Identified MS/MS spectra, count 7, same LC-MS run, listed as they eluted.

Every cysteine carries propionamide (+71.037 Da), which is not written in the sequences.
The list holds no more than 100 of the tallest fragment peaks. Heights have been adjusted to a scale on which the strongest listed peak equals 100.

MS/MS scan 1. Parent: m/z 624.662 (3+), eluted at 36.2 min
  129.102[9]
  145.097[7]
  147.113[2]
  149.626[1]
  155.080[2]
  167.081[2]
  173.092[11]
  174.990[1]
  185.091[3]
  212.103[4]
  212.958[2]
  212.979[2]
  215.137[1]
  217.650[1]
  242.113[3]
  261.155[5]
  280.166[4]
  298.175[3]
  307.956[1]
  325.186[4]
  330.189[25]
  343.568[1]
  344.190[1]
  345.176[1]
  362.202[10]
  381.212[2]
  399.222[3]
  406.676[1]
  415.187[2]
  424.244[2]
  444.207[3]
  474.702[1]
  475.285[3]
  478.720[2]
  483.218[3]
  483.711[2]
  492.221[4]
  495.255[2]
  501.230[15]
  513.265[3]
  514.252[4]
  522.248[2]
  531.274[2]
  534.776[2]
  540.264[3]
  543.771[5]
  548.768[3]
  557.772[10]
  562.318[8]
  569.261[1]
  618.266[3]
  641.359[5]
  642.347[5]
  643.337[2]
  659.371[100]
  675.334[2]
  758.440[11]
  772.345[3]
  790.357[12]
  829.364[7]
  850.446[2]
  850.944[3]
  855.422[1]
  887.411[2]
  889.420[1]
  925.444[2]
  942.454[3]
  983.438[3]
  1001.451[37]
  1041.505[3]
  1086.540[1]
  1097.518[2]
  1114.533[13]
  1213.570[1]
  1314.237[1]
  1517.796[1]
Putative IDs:
1. ATSGTKEDPNLVPSITNK, 99%
PTMs: none | Monoisotopic mass: 1870.9636 Da | Explained intensity: 83% | Protein: Cytochrome c oxidase subunit 5B, mitochondrial (COX5B, P00428) | Species: Bos taurus
Peaks accounted for: 129.102 (y1-H2O), 145.097 (a2), 147.113 (y1), 155.080 (b2-H2O), 167.081 (int PS-H2O), 173.092 (b2), 185.091 (int PS), 212.103 (int PN), 215.137 (int IT), 242.113 (b3-H2O), 261.155 (y2), 280.166 (int PSI-H2O), 298.175 (int PSI), 325.186 (int PNL), 330.189 (y6²⁺), 344.190 (y3-H2O), 345.176 (y3-NH3), 362.202 (y3), 399.222 (int PSIT), 444.207 (b9²⁺), 475.285 (y4), 492.221 (b10-H2O²⁺), 501.230 (b10²⁺), 513.265 (int PSITN), 548.768 (b11-H2O²⁺), 557.772 (b11²⁺), 562.318 (y5), 641.359 (y6-H2O), 642.347 (y6-NH3), 659.371 (y6), 675.334 (b7), 758.440 (y7), 772.345 (b8-H2O), 790.357 (b8), 850.446 (y16²⁺), 850.944 (y16²⁺ M+1), 887.411 (b9), 983.438 (b10-H2O), 1001.451 (b10), 1086.540 (a11), 1097.518 (b11-NH3), 1114.533 (b11)

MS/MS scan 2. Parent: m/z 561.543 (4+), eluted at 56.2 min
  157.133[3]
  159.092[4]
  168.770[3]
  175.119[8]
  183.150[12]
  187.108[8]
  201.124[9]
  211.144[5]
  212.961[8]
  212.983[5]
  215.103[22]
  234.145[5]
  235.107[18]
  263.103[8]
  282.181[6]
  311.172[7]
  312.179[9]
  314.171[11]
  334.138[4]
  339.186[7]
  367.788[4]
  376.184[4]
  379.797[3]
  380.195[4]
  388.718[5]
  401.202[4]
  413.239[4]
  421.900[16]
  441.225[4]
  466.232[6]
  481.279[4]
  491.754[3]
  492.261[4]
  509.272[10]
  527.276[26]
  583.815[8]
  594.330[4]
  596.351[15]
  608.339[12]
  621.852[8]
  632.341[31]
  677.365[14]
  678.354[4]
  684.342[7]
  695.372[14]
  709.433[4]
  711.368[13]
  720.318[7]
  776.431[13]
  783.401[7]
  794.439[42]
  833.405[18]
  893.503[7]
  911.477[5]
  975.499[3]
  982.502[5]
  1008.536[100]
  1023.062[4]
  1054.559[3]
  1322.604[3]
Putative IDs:
1. DFAEKELFPIAAQVDKEHR, 99%
PTMs: none | Monoisotopic mass: 2242.1382 Da | Explained intensity: 32% | Protein: Short-chain specific acyl-CoA dehydrogenase, mitochondrial (ACADS, Q3ZBF6) | Species: Bos taurus
Peaks accounted for: 175.119 (y1), 235.107 (a2), 263.103 (b2), 282.181 (int PIA), 312.179 (y2), 334.138 (b3), 421.900 (y11³⁺), 441.225 (y3), 481.279 (int PIAAQ), 491.754 (y8²⁺), 527.276 (y9²⁺), 583.815 (y10²⁺), 594.330 (y15³⁺), 632.341 (y11²⁺), 684.342 (y5), 720.318 (b6), 783.401 (y6), 833.405 (b7), 911.477 (y7), 982.502 (y8)

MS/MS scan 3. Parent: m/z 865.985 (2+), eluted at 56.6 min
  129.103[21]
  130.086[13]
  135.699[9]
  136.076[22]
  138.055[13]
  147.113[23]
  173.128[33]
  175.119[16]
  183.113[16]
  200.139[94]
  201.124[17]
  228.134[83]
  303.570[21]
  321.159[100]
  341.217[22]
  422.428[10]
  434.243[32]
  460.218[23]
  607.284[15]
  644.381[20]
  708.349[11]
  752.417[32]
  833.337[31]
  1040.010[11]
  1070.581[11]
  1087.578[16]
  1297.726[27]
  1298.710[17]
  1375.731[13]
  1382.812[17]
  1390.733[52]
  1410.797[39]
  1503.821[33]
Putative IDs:
1. NILGGTVFREPIICK, 90%
PTMs: only the fixed ones | Monoisotopic mass: 1729.9549 Da | Explained intensity: 75% | Protein: Isocitrate dehydrogenase [NADP], mitochondrial (IDH2, Q04467) | Species: Bos taurus
Peaks accounted for: 129.103 (y1-H2O), 130.086 (y1-NH3), 147.113 (y1), 173.128 (int TV-CO), 183.113 (int TV-H2O), 200.139 (a2), 201.124 (int TV), 228.134 (b2), 321.159 (y2), 341.217 (b3), 434.243 (y3), 644.381 (y5), 752.417 (y13²⁺), 1087.578 (b10), 1297.726 (b12), 1382.812 (a13), 1390.733 (y12), 1410.797 (b13), 1503.821 (y13)

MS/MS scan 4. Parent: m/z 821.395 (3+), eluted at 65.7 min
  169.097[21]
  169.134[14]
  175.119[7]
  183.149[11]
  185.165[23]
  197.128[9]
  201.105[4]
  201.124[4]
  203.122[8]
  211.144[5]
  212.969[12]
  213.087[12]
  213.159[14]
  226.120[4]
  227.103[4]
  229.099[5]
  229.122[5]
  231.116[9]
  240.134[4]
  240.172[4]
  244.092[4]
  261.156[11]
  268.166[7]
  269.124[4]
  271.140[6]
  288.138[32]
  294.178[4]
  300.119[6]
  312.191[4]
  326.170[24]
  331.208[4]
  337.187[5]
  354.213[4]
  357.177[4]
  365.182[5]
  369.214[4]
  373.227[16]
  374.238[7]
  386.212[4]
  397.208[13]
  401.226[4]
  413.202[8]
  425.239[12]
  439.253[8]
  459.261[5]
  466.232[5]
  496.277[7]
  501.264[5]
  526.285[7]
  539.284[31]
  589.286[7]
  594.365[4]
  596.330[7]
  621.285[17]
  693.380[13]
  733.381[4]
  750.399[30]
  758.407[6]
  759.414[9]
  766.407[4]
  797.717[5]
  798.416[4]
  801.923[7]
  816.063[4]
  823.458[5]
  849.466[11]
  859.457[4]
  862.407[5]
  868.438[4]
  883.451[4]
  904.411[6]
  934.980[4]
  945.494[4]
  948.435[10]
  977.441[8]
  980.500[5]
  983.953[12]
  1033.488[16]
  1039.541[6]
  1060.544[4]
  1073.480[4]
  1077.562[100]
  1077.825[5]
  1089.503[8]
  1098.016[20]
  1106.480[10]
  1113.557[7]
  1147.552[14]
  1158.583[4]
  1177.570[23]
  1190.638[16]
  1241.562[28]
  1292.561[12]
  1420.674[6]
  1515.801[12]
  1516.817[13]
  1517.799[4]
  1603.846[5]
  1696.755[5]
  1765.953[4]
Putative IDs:
1. APVEVAAQFEKWEDEETELNK, 99%
PTMs: none | Monoisotopic mass: 2461.1649 Da | Explained intensity: 27% | Protein: Cysteine--tRNA ligase, cytoplasmic (CARS1, A0AAF6DLF4) | Species: Bos taurus
Peaks accounted for: 169.097 (b2), 240.172 (a3), 261.156 (y2), 268.166 (b3), 271.140 (int AAQ), 326.170 (int PVE), 357.177 (int ELN), 369.214 (a4), 374.238 (y3), 397.208 (b4), 425.239 (int PVEV), 496.277 (b5), 733.381 (y6), 766.407 (b8), 797.717 (y20³⁺), 862.407 (y7), 904.411 (y14-NH3²⁺), 948.435 (y15²⁺), 977.441 (y8), 983.953 (y16²⁺), 1033.488 (y17²⁺), 1089.503 (y18-NH3²⁺), 1098.016 (y18²⁺), 1106.480 (y9), 1147.552 (y19²⁺), 1292.561 (y10), 1420.674 (y11), 1696.755 (y13)
Likely also present: IVNGPITYSPDILPMVGPHQGVR, 3+, precursor 820.77. Ions: 175.119 (y1), 213.159 (b2), 331.208 (y3), 596.330 (y5), 693.380 (y6), 750.399 (y7), 849.466 (y8), 1077.562 (y10), 1190.638 (y11), 1515.801 (y14)

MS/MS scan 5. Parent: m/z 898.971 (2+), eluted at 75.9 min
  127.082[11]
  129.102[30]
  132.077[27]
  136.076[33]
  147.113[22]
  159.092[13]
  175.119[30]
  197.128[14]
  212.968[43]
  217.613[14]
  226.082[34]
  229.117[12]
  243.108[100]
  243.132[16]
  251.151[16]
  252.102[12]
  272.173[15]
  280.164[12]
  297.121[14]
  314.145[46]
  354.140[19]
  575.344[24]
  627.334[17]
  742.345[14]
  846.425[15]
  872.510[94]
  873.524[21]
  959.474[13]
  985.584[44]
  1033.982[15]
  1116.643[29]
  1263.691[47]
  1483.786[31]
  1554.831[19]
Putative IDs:
1. NQAGYFMLPTVITDVK, 90%
PTMs: none | Monoisotopic mass: 1795.9179 Da | Explained intensity: 66% | Protein: 2-aminomuconic semialdehyde dehydrogenase (ALDH8A1, Q0P5F9) | Species: Bos taurus
Peaks accounted for: 129.102 (y1-H2O), 136.076 (imm. Y), 147.113 (y1), 226.082 (b2-NH3), 243.108 (b2), 297.121 (b3-NH3), 314.145 (b3), 354.140 (b4-NH3), 575.344 (y5), 627.334 (int PTVITD), 872.510 (y8), 985.584 (y9), 1116.643 (y10), 1263.691 (y11), 1483.786 (y13), 1554.831 (y14)

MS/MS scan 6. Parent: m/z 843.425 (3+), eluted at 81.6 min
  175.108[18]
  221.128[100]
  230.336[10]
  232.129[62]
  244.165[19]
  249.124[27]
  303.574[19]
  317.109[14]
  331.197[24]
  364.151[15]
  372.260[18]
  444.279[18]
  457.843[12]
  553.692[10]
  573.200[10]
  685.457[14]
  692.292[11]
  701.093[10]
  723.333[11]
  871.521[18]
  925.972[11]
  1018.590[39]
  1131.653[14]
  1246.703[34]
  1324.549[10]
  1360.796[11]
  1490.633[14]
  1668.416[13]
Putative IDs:
1. TFDSNLFDDNIDIFADLTVKPK, 90%
PTMs: none | Monoisotopic mass: 2527.2482 Da | Explained intensity: 53% | Protein: WASH complex subunit 2A (WASHC2A, F1MTG3) | Species: Bos taurus
Peaks accounted for: 221.128 (a2), 244.165 (y2), 249.124 (b2), 317.109 (int DSN), 364.151 (b3), 372.260 (y3), 685.457 (y6), 871.521 (y8), 925.972 (y16²⁺), 1018.590 (y9), 1246.703 (y11)

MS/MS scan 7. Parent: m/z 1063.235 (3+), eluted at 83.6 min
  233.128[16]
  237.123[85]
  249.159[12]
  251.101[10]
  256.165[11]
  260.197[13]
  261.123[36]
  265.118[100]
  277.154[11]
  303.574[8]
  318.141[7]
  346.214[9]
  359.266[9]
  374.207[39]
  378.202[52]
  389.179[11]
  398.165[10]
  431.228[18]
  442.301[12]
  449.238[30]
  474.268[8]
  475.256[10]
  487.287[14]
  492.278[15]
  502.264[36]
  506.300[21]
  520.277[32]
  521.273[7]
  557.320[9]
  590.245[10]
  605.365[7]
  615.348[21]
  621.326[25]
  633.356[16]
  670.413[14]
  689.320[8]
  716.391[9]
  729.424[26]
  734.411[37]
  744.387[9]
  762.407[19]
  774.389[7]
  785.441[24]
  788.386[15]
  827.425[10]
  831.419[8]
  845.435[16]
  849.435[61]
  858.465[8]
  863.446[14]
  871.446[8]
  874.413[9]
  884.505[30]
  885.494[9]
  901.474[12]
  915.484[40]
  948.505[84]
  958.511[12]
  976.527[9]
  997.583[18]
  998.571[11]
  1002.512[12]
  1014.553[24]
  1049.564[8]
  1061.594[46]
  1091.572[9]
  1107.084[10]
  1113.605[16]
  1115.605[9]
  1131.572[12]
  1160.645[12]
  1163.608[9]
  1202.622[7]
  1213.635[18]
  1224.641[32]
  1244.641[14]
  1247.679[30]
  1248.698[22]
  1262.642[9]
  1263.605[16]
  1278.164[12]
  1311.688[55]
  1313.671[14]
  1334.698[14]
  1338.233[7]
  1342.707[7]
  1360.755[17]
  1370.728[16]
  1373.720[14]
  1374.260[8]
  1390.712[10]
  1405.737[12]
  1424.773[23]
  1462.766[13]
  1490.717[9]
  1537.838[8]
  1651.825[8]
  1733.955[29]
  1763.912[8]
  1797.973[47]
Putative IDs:
1. TYLAALETLDNGKPYIISYLVDLDM(+15.99)VLK, 99%
PTMs: oxidation on M25 | Monoisotopic mass: 3186.6774 Da | Explained intensity: 71% | Protein: Aldehyde dehydrogenase, mitochondrial (ALDH2, P20000) | Species: Bos taurus
Peaks accounted for: 233.128 (int PY-CO), 237.123 (a2), 249.159 (int YL-CO), 251.101 (int SY), 256.165 (int LAA), 260.197 (y2), 261.123 (int PY), 265.118 (b2), 277.154 (int YL), 359.266 (y3), 374.207 (int PYI), 378.202 (b3), 431.228 (b4-H2O), 442.301 (y4-CH4SO), 449.238 (b4), 487.287 (int PYII), 492.278 (a5), 502.264 (b5-H2O), 506.300 (y4), 520.277 (b5), 605.365 (a6), 615.348 (b6-H2O), 621.326 (y5), 633.356 (b6), 670.413 (y6-CH4SO), 716.391 (y6-H2O), 734.411 (y6), 744.387 (b14²⁺), 762.407 (b7), 785.441 (y7-CH4SO), 831.419 (y7-H2O), 845.435 (b8-H2O), 849.435 (y7), 863.446 (b8), 884.505 (y8-CH4SO), 948.505 (y8), 958.511 (b9-H2O), 976.527 (b9), 1061.594 (y9), 1091.572 (b10), 1160.645 (y10-CH4SO), 1213.635 (y21²⁺), 1224.641 (y10), 1247.679 (y11-CH4SO), 1262.642 (b12), 1278.164 (y22²⁺), 1311.688 (y11), 1334.698 (y23²⁺), 1373.720 (b13-NH3), 1390.712 (b13), 1405.737 (y25²⁺), 1424.773 (y12), 1537.838 (y13), 1763.912 (b16), 1797.973 (y15)

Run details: Sample: Bos taurus. Experimental condition: strain: German Holstein; material: kidney cortex and medulla; medium: total mixed ration, 15% crude protein. Peptides were produced with trypsin as the protease. The mass spectrometer was Q Exactive HF.